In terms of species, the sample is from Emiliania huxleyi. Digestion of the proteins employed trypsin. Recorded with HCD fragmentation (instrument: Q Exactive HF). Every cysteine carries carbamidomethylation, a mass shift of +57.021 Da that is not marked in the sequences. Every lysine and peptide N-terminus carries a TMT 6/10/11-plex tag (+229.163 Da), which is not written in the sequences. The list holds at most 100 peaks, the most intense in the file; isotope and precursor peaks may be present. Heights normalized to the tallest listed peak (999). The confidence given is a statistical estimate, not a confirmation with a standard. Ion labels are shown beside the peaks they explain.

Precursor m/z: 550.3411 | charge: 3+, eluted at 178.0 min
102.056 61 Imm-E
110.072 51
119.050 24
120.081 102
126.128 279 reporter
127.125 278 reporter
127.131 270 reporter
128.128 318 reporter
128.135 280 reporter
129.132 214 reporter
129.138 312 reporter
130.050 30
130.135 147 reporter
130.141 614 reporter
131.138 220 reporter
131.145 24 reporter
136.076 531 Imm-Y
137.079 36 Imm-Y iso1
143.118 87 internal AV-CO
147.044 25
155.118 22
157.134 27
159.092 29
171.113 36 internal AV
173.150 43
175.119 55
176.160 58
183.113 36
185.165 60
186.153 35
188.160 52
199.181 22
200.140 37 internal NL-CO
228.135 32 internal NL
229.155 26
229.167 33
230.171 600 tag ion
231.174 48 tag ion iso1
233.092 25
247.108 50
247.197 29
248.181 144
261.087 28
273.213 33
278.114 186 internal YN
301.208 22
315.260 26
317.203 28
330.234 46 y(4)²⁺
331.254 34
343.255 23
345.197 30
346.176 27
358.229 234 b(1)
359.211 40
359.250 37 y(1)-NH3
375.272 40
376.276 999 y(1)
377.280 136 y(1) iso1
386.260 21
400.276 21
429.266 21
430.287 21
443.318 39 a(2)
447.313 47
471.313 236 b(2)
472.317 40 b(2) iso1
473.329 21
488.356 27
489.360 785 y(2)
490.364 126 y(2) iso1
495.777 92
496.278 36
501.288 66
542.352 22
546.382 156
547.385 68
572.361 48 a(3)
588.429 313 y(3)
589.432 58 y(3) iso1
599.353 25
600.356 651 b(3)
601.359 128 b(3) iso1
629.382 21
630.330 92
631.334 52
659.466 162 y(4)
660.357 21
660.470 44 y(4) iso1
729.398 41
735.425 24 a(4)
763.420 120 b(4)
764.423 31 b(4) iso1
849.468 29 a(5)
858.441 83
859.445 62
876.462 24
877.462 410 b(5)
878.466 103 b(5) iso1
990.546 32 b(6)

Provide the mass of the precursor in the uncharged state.
1648.001 Da, where the mass equals 3 times (m/z − 1.00728).

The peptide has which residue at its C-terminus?
Lysine, written K.

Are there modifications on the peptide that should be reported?
No, none.

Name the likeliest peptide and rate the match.
QLEYNLAVLK
How sure: secure, 99%

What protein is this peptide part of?
Uncharacterized protein (EHUX00137_LOCUS20278, A0A7S3WF28), residues 20 to 29.

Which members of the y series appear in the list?
y1, y2, y3 and y4.

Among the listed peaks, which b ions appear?
b1, b2, b3, b4, b5 and b6.

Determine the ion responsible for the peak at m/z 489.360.
The m/z 489.360 peak is y(2), meaning the last 2 residues (LK), charge 1+.